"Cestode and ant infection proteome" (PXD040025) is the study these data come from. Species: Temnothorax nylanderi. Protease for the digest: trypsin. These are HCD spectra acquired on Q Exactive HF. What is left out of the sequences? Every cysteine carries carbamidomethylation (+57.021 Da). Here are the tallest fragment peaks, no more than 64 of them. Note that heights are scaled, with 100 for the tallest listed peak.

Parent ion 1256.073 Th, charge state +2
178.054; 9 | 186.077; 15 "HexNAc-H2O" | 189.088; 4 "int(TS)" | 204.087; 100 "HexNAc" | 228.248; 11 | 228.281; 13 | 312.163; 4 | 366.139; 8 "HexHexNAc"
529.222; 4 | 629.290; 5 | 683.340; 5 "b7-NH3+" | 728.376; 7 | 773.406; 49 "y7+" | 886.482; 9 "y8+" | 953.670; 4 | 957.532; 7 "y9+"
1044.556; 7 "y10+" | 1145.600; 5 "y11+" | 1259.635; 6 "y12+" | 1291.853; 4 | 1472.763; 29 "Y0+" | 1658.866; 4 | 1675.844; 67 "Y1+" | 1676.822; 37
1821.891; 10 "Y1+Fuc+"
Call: NVN(+1038.38)TSALPSIEEAK (0.90)
Molecular formula: C102H171N19O53 | Calculated monoisotopic mass: 2510.1270 Da | Intensity explained: 76% | Measured neutral mass: 2510.131 Da | Order not shown by the fragments: N1-V2, P8-K14